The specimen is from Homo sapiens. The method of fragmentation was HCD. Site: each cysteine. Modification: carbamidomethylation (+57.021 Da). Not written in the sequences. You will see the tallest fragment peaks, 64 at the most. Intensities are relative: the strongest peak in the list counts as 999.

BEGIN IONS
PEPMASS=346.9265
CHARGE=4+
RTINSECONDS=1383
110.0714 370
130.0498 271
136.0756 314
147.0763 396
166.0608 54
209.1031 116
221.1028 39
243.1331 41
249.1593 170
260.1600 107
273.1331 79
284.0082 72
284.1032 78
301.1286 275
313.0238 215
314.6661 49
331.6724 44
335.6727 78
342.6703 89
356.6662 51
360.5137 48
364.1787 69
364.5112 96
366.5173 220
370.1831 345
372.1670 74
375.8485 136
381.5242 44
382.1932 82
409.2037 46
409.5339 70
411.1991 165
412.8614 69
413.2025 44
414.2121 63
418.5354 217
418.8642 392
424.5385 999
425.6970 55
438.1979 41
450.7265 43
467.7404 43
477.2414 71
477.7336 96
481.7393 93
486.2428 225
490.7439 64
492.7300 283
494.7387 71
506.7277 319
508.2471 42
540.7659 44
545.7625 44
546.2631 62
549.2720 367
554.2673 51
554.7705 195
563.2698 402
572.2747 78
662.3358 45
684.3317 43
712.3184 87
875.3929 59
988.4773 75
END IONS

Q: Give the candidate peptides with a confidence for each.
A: LYHAHTHQHLQ, almost certain, 99%

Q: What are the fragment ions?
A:
ion	m/z
y10+++	424.54
b9++	563.27
y1+	147.08
imm. H	110.07
y9+++	370.18
imm. Y	136.08
internal YH	301.13
y1-NH3+	130.05
y8++	486.24
y9++	554.77
a2+	249.16
b9+++	375.85
internal HA	209.10
y2+	260.16
y8-NH3++	477.73
precursor-NH3++++	342.67
y6++	382.19
internal YH-CO	273.13
b8+	988.48
internal YHA	372.17
b8++	494.74
y8-H2O++	477.24
b3+	414.21
y9-NH3++	546.26
b9-H2O++	554.27
y5+	662.34
y5++	331.67
y9-H2O++	545.76
y7++	450.73
y4-NH3+	508.25
b4++	243.13

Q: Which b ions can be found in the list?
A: b3, b4, b8 and b9.